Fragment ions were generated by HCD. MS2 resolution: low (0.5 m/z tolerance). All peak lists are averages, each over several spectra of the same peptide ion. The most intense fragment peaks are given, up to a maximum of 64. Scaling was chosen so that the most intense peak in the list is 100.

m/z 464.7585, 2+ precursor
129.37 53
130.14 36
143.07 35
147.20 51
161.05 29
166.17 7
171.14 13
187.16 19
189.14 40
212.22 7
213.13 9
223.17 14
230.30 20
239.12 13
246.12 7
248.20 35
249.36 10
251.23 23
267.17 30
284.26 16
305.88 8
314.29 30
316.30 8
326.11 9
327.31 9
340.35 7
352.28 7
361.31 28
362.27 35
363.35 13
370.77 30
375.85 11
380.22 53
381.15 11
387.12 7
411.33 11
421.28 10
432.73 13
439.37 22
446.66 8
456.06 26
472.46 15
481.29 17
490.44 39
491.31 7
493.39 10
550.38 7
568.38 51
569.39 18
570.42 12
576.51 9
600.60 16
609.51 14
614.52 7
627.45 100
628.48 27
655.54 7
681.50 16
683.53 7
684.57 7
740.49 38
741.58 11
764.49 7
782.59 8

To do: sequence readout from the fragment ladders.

The precursor m/z of 464.7585 at charge 2+ translates to a neutral mass of 927.502 Da.

y series, C-terminal end first, starting from the mass of water plus a proton (19.018):
y1 147.20: +128.18 = K/Q
y2 248.20: +101.00 = T
y3 361.31: +113.11 = L/I
y4 490.44: +129.13 = E
y5 627.45: +137.01 = H
y6 740.49: +113.04 = L/I
Beyond the last y ion, up to the whole peptide (MH+): 188.02 = a gap, perhaps G + M, or S + T

b fragments, read from the N-terminus, starting with one proton (1.007):
b2 189.14: +188.13 = a gap, perhaps G + M, or S + T
b4 439.37: +250.23 = a gap, perhaps C + F, or C + M(+15.99), or H + L/I, or S + Y
b5 568.38: +129.01 = E
b6 681.50: +113.12 = L/I
b7 782.59: +101.09 = T
Step from the final b ion to the whole peptide (MH+ - H2O): 127.91 = K/Q

Putting the steps together: [188.13 Da]LHELT(K/Q). This is not a full sequence. L = Leu or Ile.

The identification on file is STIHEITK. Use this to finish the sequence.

188.13: ST, 188.080 by calculation
Its calculated mass is 927.503 Da, and the precursor gives 927.502.

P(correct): 0.99
Fragment matches: y1 at 147.20; b2-H2O at 171.14; b2 at 189.14; y2 at 248.20; b3-H2O at 284.26; y5++ at 314.29; y3 at 361.31; y6++ at 370.77; a4 at 411.33; b4-H2O or y7++ at 421.28; b4 at 439.37; precursor-H2O++ at 456.06; y4 at 490.44; y4 isotope at 491.31; b5-H2O at 550.38; b5 at 568.38; b5 isotope at 569.39; y5 at 627.45; y5 isotope at 628.48; b6 at 681.50; y6 at 740.49; y6 isotope at 741.58; b7-H2O at 764.49; b7 at 782.59